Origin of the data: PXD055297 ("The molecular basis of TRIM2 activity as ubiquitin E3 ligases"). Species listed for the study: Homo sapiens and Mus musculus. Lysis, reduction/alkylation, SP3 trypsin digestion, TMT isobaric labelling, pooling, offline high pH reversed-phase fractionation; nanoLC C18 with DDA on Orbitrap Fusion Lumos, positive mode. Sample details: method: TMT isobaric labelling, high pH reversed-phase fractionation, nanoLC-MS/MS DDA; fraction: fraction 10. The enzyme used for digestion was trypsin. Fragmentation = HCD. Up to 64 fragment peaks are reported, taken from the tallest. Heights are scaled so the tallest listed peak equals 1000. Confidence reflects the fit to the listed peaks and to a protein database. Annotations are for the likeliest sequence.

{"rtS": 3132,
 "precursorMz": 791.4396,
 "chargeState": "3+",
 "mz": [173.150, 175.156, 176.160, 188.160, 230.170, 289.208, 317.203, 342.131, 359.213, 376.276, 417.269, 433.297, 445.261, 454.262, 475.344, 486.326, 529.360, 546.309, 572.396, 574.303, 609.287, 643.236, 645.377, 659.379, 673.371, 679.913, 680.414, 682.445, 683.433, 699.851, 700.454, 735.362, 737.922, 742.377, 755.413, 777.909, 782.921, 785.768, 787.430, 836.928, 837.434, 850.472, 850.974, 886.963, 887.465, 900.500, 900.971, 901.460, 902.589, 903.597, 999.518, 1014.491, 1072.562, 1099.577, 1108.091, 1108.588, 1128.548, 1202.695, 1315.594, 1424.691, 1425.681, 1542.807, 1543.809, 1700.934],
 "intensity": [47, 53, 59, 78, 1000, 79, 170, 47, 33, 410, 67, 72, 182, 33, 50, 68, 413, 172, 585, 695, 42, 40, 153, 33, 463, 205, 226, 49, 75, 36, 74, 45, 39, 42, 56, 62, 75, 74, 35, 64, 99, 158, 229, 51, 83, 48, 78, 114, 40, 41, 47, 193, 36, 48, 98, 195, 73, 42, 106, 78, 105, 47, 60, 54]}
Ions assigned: intact tag (230.170), b3 (574.303), y3 (572.396), b4 (673.371), y5^2 (529.360), y1 (376.276), y10^2 isotope (850.974), y7^2 isotope (680.414), y7^2 (679.913), b7 (1014.491), b2 (445.261), a3 (546.309), b1 (317.203), y10^2 (850.472), a4 (645.377), b9 (1315.594), b10^2 isotope (837.434), a1 (289.208), y4-17 (683.433), y4 (700.454), parent-17^3 (785.768), int K[TMT6plex]Q (486.326), a2 (417.269), b10^2 (836.928), y2 (475.344), y4-18 (682.445), int PED (342.131), int PEDWD (643.236), int WDK[TMT6plex]Q (787.430)
Peptide matches:
* [TMT6plex]-SQEVPEDWDK[TMT6plex]QPVK[TMT6plex] (99%)
Mods: a TMT 6/10/11-plex tag on the N-terminus, a TMT 6/10/11-plex tag on K10 and a TMT 6/10/11-plex tag on K14 | Molecular formula: C98[13C]12H173N22[15N]3O32 | Precursor error: -0.9 ppm | Explained intensity: 74% | Backbone bonds with an ion: 10 of 13 | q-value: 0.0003 | From protein: Protein disulfide-isomerase (P4hb, P09103) | Residues: 359-372 | Protein's organism: Mus musculus | Precursor neutral mass: 2371.297 Da | Order taken from the database: P5-D7, W8-D9